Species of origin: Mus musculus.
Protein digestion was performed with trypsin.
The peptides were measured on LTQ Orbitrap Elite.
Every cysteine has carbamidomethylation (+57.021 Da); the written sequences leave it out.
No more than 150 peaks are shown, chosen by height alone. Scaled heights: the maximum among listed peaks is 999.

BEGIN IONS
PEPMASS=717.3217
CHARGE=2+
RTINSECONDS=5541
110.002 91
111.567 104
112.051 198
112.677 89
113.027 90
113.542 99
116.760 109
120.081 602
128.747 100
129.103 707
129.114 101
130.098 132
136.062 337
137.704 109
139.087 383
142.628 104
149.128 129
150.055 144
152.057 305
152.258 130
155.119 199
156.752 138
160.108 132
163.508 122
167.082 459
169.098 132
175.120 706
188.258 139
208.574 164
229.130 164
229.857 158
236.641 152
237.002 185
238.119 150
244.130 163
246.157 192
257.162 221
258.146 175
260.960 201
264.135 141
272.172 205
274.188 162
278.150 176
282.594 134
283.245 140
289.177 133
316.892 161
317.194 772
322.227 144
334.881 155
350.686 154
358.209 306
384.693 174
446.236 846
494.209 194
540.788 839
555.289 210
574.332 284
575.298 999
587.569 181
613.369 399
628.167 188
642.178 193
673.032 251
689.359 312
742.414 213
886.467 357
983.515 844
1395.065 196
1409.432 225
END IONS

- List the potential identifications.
  DAS[Phospho]PPGSEPEIVR, 99%

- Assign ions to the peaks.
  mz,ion
129.11,immonium R
175.12,y1+
257.16,y2-NH3+
274.19,y2+
540.79,y10++
575.30,y11-H3PO4++
613.37,y5+
742.41,y6+
886.47,y8+
983.52,y9+